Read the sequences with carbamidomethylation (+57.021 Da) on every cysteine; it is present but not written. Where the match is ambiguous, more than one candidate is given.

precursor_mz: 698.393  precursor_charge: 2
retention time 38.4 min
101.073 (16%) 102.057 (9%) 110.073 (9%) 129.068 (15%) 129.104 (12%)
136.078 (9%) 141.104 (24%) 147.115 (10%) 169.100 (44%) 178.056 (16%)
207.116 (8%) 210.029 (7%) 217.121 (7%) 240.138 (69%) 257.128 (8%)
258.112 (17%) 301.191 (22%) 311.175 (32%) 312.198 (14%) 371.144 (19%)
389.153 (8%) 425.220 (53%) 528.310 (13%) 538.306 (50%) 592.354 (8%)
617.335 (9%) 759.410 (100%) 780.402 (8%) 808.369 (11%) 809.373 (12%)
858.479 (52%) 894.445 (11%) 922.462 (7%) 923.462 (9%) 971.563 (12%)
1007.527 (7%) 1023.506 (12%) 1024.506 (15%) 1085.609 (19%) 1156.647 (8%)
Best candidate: [Delta:H(2)C(2)]-AAAANIVPNTTGAAK
Assignment confidence: fairly confident
Mods: an acetaldehyde adduct on the N-terminus
Theoretical neutral mass: 1394.7518 Da
Matched intensity: 66%
Backbone bonds with an ion: 7 of 14
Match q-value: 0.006
Stretches of unproven order: A1-A2, P8-A14
Assigned peaks: y1 at 147.12, y8 at 759.41, y9 at 858.48, y10 at 971.56, y11 at 1085.61, y12 at 1156.65, b2 at 169.10, b3 at 240.14, b4 at 311.18, b5 at 425.22, b6 at 538.31, y1-H2O at 129.10, a2 at 141.10, int(GA-CO) at 101.07, int(GA) at 129.07, int(AAN) at 257.13

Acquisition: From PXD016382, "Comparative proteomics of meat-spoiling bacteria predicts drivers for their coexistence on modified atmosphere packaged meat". The sample: material: bacterial cells; medium: meat simulation medium; time: exponential growth phase. The protein sample was treated with trypsin for digestion. Mass spectrometer Q Exactive HF-X, fragmentation HCD.